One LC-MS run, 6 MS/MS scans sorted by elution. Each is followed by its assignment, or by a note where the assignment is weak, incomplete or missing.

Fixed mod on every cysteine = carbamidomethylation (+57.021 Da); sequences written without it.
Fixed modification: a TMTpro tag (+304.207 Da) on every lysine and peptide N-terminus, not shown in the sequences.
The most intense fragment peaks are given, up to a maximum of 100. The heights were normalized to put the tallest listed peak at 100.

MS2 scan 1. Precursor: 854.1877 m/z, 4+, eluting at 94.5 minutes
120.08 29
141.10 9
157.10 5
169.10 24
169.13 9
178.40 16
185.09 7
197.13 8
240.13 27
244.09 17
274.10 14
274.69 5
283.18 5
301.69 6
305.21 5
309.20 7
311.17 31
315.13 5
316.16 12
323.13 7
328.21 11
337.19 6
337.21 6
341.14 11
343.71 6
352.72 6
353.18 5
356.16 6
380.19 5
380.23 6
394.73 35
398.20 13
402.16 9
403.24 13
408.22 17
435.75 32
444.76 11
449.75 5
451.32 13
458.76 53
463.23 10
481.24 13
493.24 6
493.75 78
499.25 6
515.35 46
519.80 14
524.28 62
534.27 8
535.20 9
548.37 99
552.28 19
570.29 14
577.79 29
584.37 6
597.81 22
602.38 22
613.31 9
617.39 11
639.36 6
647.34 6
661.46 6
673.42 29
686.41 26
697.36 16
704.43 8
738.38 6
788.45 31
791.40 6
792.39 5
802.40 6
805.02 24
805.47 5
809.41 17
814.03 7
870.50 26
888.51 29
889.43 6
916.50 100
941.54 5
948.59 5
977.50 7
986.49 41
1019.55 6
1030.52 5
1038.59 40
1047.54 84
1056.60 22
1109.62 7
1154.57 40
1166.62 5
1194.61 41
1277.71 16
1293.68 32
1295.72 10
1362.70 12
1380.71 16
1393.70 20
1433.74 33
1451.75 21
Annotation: 120.08 (imm. F); 141.10 (internal-AP-CO); 157.10 (internal-PS-CO); 169.10 (internal-AP); 169.13 (internal-PV-CO); 185.09 (internal-PS); 197.13 (internal-PV); 240.13 (internal-APA); 244.09 (internal-DQ); 274.10 (internal-SAD); 274.69 (y2^2+); 305.21 (cleaved tag); 309.20 (y3-H3PO4^2+); 311.17 (internal-PVN); 315.13 (internal-ADQ); 337.19 (internal-PAAP); 352.72 (y4-H3PO4^2+); 353.18 (internal-PAPS); 398.20 (internal-PVNS); 402.16 (internal-SADQ); 408.22 (internal-PAAPA); 444.76 (y6-H3PO4^2+); 451.32 (y1); 493.75 (y6^2+); 499.25 (internal-PVNST); 515.35 (b2); 548.37 (y2); 570.29 (internal-PVNSTA); 577.79 (y8^2+); 584.37 (b3-H2O); 602.38 (b3); 613.31 (y9^2+); 617.39 (y3-H3PO4); 673.42 (b4); 697.36 (y11^2+); 704.43 (y4-H3PO4); 788.45 (b5); 802.40 (y4); 888.51 (y6-H3PO4); 889.43 (y5); 916.50 (b6); 986.49 (y6); 1019.55 (a7); 1030.52 (b7-NH3); 1047.54 (b7); 1056.60 (y8-H3PO4); 1154.57 (y8); 1166.62 (a8); 1194.61 (b8); 1293.68 (b9); 1295.72 (y11-H3PO4); 1362.70 (b10-H2O); 1380.71 (b10); 1393.70 (y11); 1433.74 (b11-H2O); 1451.75 (b11)
First choice: PISADQMFVSAPVNSTAPAAPAPSSS[+79.9663]PK [0.98]
Explained intensity: 66%; From protein: Zinc finger protein 592 (ZNF592, Q92610); Position in protein: 655-682

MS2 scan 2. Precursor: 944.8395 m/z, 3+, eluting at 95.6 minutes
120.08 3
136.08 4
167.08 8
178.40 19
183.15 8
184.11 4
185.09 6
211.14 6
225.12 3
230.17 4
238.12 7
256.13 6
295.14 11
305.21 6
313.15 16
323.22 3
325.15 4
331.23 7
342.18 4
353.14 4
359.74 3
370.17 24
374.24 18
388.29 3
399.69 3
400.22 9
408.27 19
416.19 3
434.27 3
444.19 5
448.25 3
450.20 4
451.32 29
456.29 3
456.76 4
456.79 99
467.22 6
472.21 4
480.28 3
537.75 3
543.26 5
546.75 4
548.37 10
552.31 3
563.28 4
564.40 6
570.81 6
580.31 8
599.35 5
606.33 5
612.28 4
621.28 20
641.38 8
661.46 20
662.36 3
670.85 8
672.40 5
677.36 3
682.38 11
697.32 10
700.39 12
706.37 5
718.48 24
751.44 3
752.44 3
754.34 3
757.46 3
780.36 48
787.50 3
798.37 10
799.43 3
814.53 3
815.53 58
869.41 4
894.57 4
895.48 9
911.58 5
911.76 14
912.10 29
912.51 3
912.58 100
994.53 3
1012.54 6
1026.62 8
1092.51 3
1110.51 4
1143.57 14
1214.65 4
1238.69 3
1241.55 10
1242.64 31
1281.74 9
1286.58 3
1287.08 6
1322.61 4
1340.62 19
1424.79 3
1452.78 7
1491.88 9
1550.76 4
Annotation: 167.08 (internal-PS-H2O); 183.15 (internal-PL-CO); 185.09 (internal-PS); 211.14 (internal-PL); 238.12 (internal-PSA-H2O); 256.13 (internal-PSA); 295.14 (internal-PSQ-H2O); 305.21 (cleaved tag); 313.15 (internal-PSQ); 331.23 (y3^2+); 359.74 (y4^2+); 370.17 (internal-PSAN); 408.27 (y5^2+); 444.19 (internal-PSQM); 451.32 (y1); 456.79 (y6^2+); 467.22 (internal-PSANP); 472.21 (b1); 543.26 (internal-PSQMV); 564.40 (y2); 580.31 (internal-PLPSAN); 599.35 (b3-H3PO4); 641.38 (y10^2+); 661.46 (y3); 697.32 (b3); 700.39 (b4-H3PO4); 718.48 (y4); 780.36 (b4-H2O); 798.37 (b4); 815.53 (y5); 912.58 (y6); 1012.54 (b7-H3PO4); 1026.62 (y7); 1092.51 (b7-H2O); 1110.51 (b7); 1143.57 (b8-H3PO4); 1241.55 (b8); 1242.64 (b9-H3PO4); 1281.74 (y10); 1322.61 (b9-H2O); 1340.62 (b9); 1452.78 (b11-H3PO4); 1491.88 (y12); 1550.76 (b11)
First choice: S[+79.9663]PQTPSQMVPLPSANPPGPLK as its M+1 isotope [0.99]
Explained intensity: 69%; From protein: B-cell CLL/lymphoma 9-like protein (BCL9L, Q86UU0); Position in protein: 954-974

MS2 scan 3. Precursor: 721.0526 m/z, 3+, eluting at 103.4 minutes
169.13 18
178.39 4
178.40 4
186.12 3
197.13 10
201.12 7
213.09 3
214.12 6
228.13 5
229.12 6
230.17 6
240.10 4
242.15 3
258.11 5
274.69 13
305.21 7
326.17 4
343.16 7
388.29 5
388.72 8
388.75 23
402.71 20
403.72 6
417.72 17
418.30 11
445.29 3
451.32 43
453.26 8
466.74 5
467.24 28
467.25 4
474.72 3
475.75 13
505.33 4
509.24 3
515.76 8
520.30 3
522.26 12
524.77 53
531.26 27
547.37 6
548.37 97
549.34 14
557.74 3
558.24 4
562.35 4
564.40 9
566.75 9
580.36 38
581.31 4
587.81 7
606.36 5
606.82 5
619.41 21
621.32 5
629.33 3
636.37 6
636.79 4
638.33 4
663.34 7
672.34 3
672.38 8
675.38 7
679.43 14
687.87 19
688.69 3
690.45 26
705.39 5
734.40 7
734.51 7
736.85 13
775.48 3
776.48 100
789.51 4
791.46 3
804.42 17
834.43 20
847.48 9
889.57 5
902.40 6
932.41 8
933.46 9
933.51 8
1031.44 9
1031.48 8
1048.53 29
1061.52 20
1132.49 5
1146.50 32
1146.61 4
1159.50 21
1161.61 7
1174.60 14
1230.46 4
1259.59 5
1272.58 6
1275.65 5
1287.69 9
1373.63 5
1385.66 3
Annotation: 305.21 (cleaved tag); 326.17 (internal-PVE); 388.75 (y4^2+); 445.29 (y5^2+); 451.32 (y1); 549.34 (b2); 562.35 (y2-H2O); 580.36 (y2); 606.36 (b3); 675.38 (b4-H3PO4); 679.43 (y3); 776.48 (y4); 804.42 (b5-H3PO4); 889.57 (y5); 902.40 (b5); 933.46 (b6-H3PO4); 1031.44 (b6); 1061.52 (b7-H3PO4); 1159.50 (b7); 1174.60 (b8-H3PO4); 1272.58 (b8); 1287.69 (b9-H3PO4); 1385.66 (b9)
First choice: PFGS[+79.9663]EEQLLPVEK [0.99]
Explained intensity: 33%; From protein: U5 small nuclear ribonucleoprotein 200 kDa helicase (SNRNP200, O75643); Position in protein: 454-466

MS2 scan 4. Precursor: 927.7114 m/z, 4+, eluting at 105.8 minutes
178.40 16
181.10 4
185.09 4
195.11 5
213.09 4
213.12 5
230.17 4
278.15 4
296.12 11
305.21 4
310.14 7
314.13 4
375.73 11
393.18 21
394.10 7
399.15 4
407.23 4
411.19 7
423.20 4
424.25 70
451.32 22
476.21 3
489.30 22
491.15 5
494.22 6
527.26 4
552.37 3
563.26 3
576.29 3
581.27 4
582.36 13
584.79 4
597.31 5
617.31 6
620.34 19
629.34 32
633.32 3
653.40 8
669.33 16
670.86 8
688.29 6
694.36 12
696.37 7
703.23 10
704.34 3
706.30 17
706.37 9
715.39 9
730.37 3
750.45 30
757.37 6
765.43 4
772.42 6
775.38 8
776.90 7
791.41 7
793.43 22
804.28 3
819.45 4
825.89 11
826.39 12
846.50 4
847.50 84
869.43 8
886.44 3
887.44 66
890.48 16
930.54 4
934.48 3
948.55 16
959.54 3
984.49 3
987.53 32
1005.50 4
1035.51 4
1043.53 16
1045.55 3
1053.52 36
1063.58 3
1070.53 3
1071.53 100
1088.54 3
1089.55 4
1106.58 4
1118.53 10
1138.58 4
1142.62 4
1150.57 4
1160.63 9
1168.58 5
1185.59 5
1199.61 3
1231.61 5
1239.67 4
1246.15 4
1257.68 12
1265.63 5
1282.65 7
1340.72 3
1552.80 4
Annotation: 185.09 (internal-SP); 195.11 (internal-PP); 213.09 (internal-DP); 296.12 (internal-SPE-H2O); 305.21 (cleaved tag); 310.14 (internal-PPD); 314.13 (internal-SPE); 375.73 (y4^2+); 394.10 (internal-PDT[+79.9663]); 399.15 (internal-PEGD); 411.19 (internal-PPDT); 423.20 (internal-PPPM); 424.25 (y5^2+); 451.32 (y1); 489.30 (b2); 491.15 (internal-PDT[+79.9663]P); 581.27 (internal-PPPMSA); 582.36 (y2); 597.31 (internal-PPMSAL); 617.31 (internal-PPPPPM); 620.34 (y9-H2O^2+); 629.34 (y9^2+); 653.40 (y3); 670.86 (y10-H3PO4^2+); 703.23 (internal-PDT[+79.9663]PPD); 715.39 (b4); 750.45 (y4); 772.42 (b5); 776.90 (y12-H3PO4^2+); 825.89 (y12^2+); 826.39 (y12^2+ isotope); 847.50 (y5); 869.43 (b6-H2O); 887.44 (b6); 930.54 (y6-H2O); 948.55 (y6); 984.49 (b7); 1043.53 (a8); 1053.52 (b8-H2O); 1063.58 (y7); 1071.53 (b8); 1142.62 (y8-H2O); 1150.57 (b9-H2O); 1160.63 (y8); 1168.58 (b9); 1239.67 (y9-H2O); 1257.68 (y9); 1265.63 (b10); 1340.72 (y10-H3PO4); 1552.80 (y12-H3PO4)
First choice: PSPEGDPSPPPPPMSALVPDT[+79.9663]PPDTPPAMK [0.99]
Explained intensity: 69%; From protein: MAP7 domain-containing protein 1 (MAP7D1, Q3KQU3); Position in protein: 27-56

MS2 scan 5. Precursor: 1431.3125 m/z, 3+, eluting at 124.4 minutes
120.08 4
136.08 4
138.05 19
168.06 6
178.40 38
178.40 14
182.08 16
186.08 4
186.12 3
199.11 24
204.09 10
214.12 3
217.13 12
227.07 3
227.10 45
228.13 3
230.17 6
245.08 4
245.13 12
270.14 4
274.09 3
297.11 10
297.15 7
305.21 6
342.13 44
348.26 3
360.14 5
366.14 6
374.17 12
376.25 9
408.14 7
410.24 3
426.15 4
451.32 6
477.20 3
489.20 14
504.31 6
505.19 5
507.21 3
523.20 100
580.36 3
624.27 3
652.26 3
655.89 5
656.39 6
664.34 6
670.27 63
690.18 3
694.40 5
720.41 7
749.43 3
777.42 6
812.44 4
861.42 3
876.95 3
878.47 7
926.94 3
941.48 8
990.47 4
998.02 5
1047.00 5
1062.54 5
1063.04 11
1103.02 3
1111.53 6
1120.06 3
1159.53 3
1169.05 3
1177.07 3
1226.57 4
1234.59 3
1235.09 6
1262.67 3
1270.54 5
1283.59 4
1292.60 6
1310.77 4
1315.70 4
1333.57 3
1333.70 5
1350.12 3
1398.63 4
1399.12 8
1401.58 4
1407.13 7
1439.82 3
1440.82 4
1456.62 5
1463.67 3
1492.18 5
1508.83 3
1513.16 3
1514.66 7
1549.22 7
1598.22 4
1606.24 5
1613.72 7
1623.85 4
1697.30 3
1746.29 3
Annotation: 120.08 (imm. F); 136.08 (imm. Y); 182.08 (y1); 199.11 (internal-PE-CO); 217.13 (internal-FP-CO); 227.07 (internal-DE-H2O); 227.10 (internal-PE); 245.08 (internal-DE); 245.13 (internal-FP); 297.11 (y2); 305.21 (cleaved tag); 342.13 (internal-PED); 348.26 (a1); 374.17 (internal-FPE); 376.25 (b1); 408.14 (y3-H2O); 426.15 (y3); 489.20 (internal-FPED); 504.31 (b2); 505.19 (y4-H2O); 523.20 (y4); 652.26 (y5-H2O); 655.89 (b6^2+); 656.39 (b6^2+ isotope); 664.34 (b3); 670.27 (y5); 720.41 (b7^2+); 749.43 (a4); 777.42 (b4); 812.44 (b9-H3PO4^2+); 861.42 (b9^2+); 876.95 (b10-H3PO4^2+); 878.47 (b5); 941.48 (b11-H3PO4^2+); 990.47 (b11^2+); 998.02 (b12-H3PO4^2+); 1047.00 (b12^2+); 1062.54 (b13-H3PO4^2+); 1063.04 (b13-H3PO4^2+ isotope); 1103.02 (b13-NH3^2+); 1111.53 (b13^2+); 1177.07 (b15-H3PO4^2+); 1234.59 (b16-H3PO4^2+); 1235.09 (b16-H3PO4^2+ isotope); 1310.77 (b6); 1407.13 (b19-H3PO4^2+); 1439.82 (b7); 1440.82 (b7 isotope); 1463.67 (b20-H3PO4^2+); 1492.18 (b21-H3PO4^2+); 1508.83 (b8-H3PO4); 1606.24 (b23-H3PO4^2+); 1746.29 (b25-H2O^2+)
First choice: AQCITKES[+79.9663]DEELENDDDDDLGIN[+0.9840]VTIFPEDY [0.40] / AQCITKES[+79.9663]DEELENDDDDDLGINVTIFPEDY as its M+1 isotope [0.35] / AQCITKES[+79.9663]DEELEN[+0.9840]DDDDDLGINVTIFPEDY [0.15]
From protein: tRNA wybutosine-synthesizing protein 3 homolog (TYW3, Q6IPR3); Position in protein: 229-259

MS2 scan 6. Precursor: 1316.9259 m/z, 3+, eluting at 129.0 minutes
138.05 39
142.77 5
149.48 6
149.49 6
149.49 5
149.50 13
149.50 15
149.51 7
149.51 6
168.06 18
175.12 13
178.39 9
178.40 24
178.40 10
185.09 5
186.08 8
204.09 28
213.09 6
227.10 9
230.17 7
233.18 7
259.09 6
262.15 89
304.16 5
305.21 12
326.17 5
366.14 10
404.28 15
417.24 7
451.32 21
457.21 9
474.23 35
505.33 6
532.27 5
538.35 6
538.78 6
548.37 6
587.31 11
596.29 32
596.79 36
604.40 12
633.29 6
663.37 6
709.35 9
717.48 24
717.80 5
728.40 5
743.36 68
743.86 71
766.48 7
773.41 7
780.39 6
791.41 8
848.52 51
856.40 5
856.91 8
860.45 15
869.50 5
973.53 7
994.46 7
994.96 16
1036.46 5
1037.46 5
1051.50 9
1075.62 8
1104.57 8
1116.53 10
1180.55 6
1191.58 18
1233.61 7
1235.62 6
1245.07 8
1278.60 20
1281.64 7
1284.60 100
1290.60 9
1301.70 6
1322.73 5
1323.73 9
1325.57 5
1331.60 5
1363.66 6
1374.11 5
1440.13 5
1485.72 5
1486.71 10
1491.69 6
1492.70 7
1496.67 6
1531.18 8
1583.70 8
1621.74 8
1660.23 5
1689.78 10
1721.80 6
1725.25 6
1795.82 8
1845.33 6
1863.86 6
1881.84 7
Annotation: 175.12 (y1); 262.15 (y2); 305.21 (cleaved tag); 326.17 (internal-IPD); 404.28 (b1); 457.21 (y4-NH3); 474.23 (y4); 505.33 (a2); 538.78 (b6^2+); 587.31 (y5); 596.29 (b7^2+); 596.79 (b7^2+ isotope); 743.36 (b10-H3PO4^2+); 743.86 (b10-H3PO4^2+ isotope); 773.41 (y7); 791.41 (b4); 856.40 (b12-H3PO4^2+); 856.91 (b12-H3PO4^2+ isotope); 860.45 (y8); 973.53 (y9); 994.46 (b14-H3PO4^2+); 994.96 (b14-H3PO4^2+ isotope); 1104.57 (y10); 1191.58 (b7); 1233.61 (y11); 1485.72 (b10-H3PO4); 1486.71 (b10-H3PO4 isotope); 1491.69 (y13); 1492.70 (y13 isotope); 1583.70 (b10)
First choice: VEEEERDPQS[+79.9663]PEFEIEEEEEMLSSVIPDSR as its M+1 isotope [0.95]
Explained intensity: 42%; From protein: Myb/SANT-like DNA-binding domain-containing protein 4 (MSANTD4, Q8NCY6); Position in protein: 143-172

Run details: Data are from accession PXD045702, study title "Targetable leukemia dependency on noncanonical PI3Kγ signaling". This one is from Homo sapiens. The study examines the dependency of acute leukemia cells on noncanonical PI3Kγ signaling, including PAK1 as a substrate, and the effects of the PI3Kγ inhibitor eganelisib. These runs are two injections of one TMTpro-18plex multiplexed phosphopeptide-enriched sample, so the conditions are mixed within each run. Urea lysis, reduction/alkylation, LysC/trypsin digestion, TMTpro-18plex labelling, Fe-NTA phosphopeptide enrichment (mini-phos), StageTip desalting; nanoLC on Accucore C18 column, Orbitrap Fusion Lumos with FAIMSpro, high-resolution MS2. Cleavage enzyme: trypsin. How were the spectra acquired? On Orbitrap Fusion Lumos, using HCD.